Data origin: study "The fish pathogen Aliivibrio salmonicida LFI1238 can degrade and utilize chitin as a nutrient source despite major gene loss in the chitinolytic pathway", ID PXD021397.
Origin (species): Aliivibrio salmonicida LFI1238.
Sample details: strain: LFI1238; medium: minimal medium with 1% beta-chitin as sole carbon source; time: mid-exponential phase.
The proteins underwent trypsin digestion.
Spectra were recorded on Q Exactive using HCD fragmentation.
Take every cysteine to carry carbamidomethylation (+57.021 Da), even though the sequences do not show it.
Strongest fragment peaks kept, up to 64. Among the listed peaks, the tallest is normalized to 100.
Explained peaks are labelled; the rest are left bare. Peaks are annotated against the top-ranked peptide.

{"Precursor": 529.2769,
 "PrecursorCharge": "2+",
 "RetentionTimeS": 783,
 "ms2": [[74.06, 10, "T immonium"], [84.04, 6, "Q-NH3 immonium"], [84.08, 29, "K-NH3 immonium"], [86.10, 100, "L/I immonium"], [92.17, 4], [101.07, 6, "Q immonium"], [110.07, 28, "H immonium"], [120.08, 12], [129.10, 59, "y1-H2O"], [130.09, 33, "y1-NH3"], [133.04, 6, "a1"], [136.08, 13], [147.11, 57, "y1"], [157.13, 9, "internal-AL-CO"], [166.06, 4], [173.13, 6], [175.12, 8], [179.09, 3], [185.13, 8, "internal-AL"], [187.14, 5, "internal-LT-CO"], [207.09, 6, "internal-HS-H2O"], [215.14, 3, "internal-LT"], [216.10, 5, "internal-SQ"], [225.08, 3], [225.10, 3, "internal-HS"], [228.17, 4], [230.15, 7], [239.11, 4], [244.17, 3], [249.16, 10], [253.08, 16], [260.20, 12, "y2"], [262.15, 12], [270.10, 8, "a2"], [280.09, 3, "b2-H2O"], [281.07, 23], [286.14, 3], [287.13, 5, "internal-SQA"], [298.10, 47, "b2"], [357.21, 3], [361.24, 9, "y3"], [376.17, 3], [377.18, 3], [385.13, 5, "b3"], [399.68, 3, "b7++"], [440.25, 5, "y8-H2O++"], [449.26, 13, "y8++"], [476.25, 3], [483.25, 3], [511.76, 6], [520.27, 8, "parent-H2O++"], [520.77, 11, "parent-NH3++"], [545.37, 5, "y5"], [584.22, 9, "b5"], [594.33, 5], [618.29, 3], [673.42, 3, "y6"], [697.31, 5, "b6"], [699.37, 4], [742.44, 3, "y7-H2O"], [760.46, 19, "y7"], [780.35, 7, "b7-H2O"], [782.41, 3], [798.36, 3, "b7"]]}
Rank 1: CHSQALTIK
Match confidence: confident, 99%
PTMs: only the fixed ones | Calculated monoisotopic mass: 1056.5386 Da | Error: +0.6 ppm | Intensity explained: 77% | Bonds covered: 8 of 8 | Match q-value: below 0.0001